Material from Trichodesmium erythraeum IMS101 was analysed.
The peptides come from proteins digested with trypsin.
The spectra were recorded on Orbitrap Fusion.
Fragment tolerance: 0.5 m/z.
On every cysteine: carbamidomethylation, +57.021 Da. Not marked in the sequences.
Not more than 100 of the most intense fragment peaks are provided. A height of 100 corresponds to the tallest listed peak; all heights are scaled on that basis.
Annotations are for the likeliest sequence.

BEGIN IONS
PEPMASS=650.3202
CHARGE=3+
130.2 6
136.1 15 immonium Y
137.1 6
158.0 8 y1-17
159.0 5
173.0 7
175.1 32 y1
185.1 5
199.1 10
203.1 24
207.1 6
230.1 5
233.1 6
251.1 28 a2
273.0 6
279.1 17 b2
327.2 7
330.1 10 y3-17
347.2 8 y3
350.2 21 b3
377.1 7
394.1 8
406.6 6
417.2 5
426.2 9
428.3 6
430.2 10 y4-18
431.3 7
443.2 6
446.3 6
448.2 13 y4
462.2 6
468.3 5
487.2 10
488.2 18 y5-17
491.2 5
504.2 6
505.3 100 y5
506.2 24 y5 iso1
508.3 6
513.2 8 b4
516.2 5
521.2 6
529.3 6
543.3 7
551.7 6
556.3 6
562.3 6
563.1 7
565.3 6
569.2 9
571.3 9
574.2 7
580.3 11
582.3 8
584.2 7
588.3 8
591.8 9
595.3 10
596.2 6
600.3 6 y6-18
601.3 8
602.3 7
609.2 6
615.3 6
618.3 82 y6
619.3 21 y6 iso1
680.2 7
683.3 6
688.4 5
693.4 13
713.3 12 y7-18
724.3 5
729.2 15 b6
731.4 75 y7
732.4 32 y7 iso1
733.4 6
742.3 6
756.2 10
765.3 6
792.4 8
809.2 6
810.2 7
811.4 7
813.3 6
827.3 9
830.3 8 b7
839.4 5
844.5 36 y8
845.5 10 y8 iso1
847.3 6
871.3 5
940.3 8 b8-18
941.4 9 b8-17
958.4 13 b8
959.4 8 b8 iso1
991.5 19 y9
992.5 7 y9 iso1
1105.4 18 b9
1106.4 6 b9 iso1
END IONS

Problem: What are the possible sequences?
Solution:
1. FMAYTDTQFILLGTGDR (0.99)

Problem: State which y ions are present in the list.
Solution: y1, y3, y4, y5, y6, y7, y8 and y9.

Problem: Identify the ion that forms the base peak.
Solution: For m/z 505.3, the assignment is y5: the last 5 residues (GTGDR), charge 1+.

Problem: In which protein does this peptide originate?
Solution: Glycogen synthase (glgA, Q113E3), residues 297 to 313.

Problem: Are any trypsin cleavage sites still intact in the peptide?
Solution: No.